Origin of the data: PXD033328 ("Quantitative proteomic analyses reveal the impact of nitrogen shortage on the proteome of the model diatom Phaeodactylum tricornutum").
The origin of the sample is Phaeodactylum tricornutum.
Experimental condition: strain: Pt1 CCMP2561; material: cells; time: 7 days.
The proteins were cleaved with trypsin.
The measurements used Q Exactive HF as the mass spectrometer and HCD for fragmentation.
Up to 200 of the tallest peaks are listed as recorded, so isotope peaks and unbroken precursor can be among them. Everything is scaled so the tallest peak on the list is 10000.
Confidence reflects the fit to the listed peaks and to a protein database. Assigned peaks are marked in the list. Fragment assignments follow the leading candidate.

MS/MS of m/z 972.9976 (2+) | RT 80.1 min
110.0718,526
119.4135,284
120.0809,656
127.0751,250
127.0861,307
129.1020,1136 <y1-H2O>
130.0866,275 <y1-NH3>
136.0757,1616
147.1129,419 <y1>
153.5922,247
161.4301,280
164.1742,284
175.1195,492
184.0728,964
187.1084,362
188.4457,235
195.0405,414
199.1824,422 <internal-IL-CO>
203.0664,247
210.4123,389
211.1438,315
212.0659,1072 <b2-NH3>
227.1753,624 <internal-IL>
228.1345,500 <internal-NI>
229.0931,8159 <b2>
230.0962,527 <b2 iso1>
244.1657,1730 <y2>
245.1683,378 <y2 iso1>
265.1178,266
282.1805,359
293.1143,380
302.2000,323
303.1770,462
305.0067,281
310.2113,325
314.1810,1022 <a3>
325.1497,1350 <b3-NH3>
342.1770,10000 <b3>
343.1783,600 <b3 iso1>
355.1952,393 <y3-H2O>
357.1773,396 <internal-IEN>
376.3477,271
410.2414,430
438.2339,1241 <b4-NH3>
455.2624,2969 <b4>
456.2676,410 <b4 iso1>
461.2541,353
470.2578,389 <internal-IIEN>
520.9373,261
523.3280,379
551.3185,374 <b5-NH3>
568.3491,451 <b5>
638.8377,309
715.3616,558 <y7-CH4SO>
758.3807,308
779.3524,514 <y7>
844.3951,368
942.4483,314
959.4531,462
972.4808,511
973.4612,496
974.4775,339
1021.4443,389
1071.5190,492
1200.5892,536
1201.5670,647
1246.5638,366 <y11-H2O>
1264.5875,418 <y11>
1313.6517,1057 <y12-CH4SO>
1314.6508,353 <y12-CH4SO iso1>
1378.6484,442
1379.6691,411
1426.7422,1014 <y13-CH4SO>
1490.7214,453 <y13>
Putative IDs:
1. NNILIIENLETGM[Oxidation]TEPK [firm]
Modifications: oxidation on M13; Formula: C83H141N21O30S; Calculated monoisotopic mass: 1943.9874 Da; Precursor mass error: -3.5 ppm; Share of listed intensity explained: 69%; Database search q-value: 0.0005; Protein match: Large ribosomal subunit protein uL4c (rpl4, A0T0H9); Residues: 124-140; Taxon: Phaeodactylum tricornutum; Measured neutral mass: 1943.981 Da